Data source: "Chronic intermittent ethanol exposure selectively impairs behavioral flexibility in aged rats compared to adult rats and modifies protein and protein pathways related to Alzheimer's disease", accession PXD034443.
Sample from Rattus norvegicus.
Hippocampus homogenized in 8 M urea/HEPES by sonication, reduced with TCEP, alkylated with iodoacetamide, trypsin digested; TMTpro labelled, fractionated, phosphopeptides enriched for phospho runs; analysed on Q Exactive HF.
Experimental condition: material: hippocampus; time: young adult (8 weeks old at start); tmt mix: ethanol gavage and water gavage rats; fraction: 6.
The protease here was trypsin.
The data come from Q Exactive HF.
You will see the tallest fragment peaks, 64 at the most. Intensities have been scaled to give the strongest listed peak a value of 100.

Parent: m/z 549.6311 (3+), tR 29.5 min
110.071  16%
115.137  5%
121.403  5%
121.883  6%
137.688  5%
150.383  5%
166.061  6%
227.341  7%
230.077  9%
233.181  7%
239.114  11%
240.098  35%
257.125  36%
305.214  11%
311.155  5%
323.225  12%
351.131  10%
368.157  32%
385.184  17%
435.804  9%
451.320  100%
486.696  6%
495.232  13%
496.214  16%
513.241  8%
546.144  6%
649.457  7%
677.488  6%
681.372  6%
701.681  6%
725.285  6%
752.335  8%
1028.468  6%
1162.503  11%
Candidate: QQQQQQNDVVK[TMTpro]
Posterior probability: 99%
Chemical formula: C62[13C]7H116N20[15N]2O24 | Theoretical neutral mass: 1645.8708 Da | Backbone bonds with an ion: 5 of 10 | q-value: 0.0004 | Species: Rattus norvegicus | Neutral mass: 1645.871 Da | Residues whose order the peaks leave open: Q5-D8
Annotated peaks: y1 (451.320), b2 (257.125), b2-NH3 (240.098), b3-NH3 (368.157), b3 (385.184), b4-NH3 (496.214), b4-H2O (495.232), intact tag (305.214), b2-H2O (239.114), ND internal (230.077), b6-NH3 (752.335), b4 (513.241), y3 (649.457)